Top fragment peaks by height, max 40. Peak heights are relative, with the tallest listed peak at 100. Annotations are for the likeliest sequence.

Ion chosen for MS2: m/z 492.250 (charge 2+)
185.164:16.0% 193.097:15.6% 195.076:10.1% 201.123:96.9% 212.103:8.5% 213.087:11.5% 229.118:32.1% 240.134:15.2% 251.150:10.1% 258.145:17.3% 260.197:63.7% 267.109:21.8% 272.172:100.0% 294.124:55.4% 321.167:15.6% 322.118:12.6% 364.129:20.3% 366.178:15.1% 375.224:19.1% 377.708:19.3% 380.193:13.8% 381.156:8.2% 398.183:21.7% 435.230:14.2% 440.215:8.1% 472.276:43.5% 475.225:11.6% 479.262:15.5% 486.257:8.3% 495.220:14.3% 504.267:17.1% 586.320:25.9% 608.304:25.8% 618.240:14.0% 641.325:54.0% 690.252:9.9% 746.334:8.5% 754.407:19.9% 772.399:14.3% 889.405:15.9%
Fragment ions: y2 (260.197), y3 (375.224), y4 (472.276), y5 (586.320), y6 (772.399), y7(2+) (435.230), b2 (212.103), b3 (398.183), b2-NH3 (195.076), b3-NH3 (381.156), int. NPDI (440.215)
Proposed sequence: NPWNPDIK [99%]
Theoretical neutral mass: 982.4872 Da
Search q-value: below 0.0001
Protein's organism: Chlorobaculum tepidum
Precursor neutral mass: 982.485 Da
Probably mixed in: DLIHEVEK, charge 2, m/z 491.76; its peaks: b2 (229.118), b4 (479.262), y4 (504.267), b5 (608.304), y5 (641.325), y6 (754.407)

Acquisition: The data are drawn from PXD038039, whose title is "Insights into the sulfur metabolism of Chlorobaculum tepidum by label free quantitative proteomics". Organism: Chlorobaculum tepidum TLS. Conditions of this sample: material: whole cell lysate; time: 40 hours post incubation. The digest was prepared with trypsin. How were the ions fragmented? By HCD.